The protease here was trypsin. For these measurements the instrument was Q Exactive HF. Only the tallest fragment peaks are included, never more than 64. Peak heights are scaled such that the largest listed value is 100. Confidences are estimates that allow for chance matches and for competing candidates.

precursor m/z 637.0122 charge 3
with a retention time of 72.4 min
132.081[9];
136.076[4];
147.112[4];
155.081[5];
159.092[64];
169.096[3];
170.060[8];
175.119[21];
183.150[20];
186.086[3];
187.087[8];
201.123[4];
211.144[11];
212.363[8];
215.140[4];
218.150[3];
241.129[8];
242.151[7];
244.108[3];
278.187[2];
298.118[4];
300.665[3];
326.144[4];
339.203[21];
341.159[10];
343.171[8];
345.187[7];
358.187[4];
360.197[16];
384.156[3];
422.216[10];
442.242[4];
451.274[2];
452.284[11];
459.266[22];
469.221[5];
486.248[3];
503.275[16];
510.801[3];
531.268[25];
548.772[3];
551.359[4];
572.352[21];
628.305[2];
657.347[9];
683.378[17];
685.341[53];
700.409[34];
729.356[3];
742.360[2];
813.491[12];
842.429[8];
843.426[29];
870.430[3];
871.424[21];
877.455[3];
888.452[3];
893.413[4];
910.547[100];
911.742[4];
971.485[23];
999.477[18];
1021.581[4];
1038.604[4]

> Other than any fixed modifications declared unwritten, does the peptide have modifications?
The answer is no.

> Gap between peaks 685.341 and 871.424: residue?
Spacing 186.083 -> tryptophan (W), residue mass 186.079.

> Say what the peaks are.
155.081 int. PG; 159.092 W immonium; 175.119 y1; 183.150 int. PL-CO; 186.086 int. GQ; 211.144 int. PL; 241.129 b2-NH3; 242.151 int. LQ; 244.108 int. GW; 339.203 int. QPL; 341.159 int. WPG; 343.171 b6++; 345.187 b3; 360.197 y3; 442.242 y4-NH3; 452.284 int. PLQL; 459.266 y4; 469.221 int. PGWQ; 503.275 a4; 531.268 b4; 548.772 b9++; 572.352 y5; 657.347 a6; 683.378 y6-NH3; 685.341 b6; 700.409 y6; 813.491 y7; 843.426 a7; 871.424 b7; 910.547 y8; 971.485 a8; 999.477 b8; 1021.581 y9-NH3; 1038.604 y9

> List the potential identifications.
TRSWPGWQPLQLVGQR
How sure: near certain, 99%
Lower-ranked matches: nothing close

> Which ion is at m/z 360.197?
m/z 360.197 corresponds to y3, i.e. the last 3 residues (GQR), charge 1+.